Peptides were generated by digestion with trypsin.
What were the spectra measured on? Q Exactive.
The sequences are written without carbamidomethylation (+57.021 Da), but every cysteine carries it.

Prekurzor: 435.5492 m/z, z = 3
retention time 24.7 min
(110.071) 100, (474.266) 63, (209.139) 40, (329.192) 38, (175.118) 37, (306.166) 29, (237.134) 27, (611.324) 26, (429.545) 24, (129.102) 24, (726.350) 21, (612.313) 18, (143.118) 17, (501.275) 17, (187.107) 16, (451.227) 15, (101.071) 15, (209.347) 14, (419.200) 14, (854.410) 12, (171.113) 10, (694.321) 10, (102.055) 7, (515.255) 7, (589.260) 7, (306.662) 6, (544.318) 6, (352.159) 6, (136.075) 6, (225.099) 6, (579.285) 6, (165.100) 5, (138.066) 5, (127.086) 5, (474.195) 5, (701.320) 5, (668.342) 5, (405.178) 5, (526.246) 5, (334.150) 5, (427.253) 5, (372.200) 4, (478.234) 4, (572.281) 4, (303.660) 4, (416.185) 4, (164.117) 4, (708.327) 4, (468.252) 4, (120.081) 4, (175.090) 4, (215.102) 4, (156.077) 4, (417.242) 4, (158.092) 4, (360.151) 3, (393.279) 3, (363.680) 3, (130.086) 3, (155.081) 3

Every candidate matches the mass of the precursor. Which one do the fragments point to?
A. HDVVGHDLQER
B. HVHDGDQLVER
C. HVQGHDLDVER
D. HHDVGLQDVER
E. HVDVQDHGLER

Candidate E. The number of matched b and y ions is 4 for A, 2 for B, 2 for C, 2 for D and 14 for E.

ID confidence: 0.99
Marked peaks: 110.07 [imm(H)], 474.27 [y4], 209.14 [a2], 175.12 [y1], 306.17 [y5++], 237.13 [b2], 611.32 [y5], 429.55 [p-H2O+++], 726.35 [y6], 143.12 [int. GL-CO], 187.11 [int. VD-CO], 451.23 [b4], 101.07 [imm(Q)], 419.20 [y7-NH3++], 854.41 [y7], 171.11 [int. GL], 694.32 [b6], 102.06 [imm(E)], 352.16 [b3], 579.29 [b5], 526.25 [y9-NH3++], 334.15 [b3-H2O], 416.19 [b7++], 215.10 [int. VD], 417.24 [y3], 158.09 [y1-NH3], 363.68 [y6++]